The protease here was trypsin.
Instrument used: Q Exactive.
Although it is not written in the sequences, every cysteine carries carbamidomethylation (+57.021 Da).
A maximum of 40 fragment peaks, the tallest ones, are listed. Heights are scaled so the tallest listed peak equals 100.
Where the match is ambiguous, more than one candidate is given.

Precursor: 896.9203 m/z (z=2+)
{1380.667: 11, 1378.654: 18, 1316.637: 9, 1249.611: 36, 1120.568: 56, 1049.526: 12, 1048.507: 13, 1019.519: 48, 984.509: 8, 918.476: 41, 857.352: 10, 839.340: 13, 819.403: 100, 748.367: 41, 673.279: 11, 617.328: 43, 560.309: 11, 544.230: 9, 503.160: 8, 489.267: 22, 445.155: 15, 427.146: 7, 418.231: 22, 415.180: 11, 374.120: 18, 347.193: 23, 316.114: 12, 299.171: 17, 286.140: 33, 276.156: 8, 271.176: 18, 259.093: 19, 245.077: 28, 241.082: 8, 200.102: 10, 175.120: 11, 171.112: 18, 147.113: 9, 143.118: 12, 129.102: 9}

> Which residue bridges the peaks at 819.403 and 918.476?
Taking the difference yields 99.073, in agreement with valine (V), residue mass 99.068.

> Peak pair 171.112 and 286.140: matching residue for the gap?
They sit 115.028 apart, and that matches aspartate (D) (residue mass 115.027).

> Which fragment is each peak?
mz,ion
819.403,y9
1120.568,y12
1019.519,y11
617.328,y7
748.367,y8
918.476,y10
1249.611,y13
286.140,b3
245.077,int(DE)
347.193,y3
418.231,y4
489.267,y5
259.093,int(EE)
1378.654,y14
374.120,int(DEE)
171.112,b2
445.155,int(ADEE)
316.114,int(ADE)
143.118,a2
415.180,b4
560.309,y6
200.102,int(GAA)
857.352,b8-H2O
544.230,b5
147.113,y1
129.102,y1-H2O
503.160,int(DEEE)
241.082,int(EE-H2O)
276.156,y2

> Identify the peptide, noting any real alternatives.
VADEEETTVAMGAAAAEK (confidence 99%)

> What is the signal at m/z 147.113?
You are looking at y1 at m/z 147.113, which corresponds to the last residue (K), charge 1+.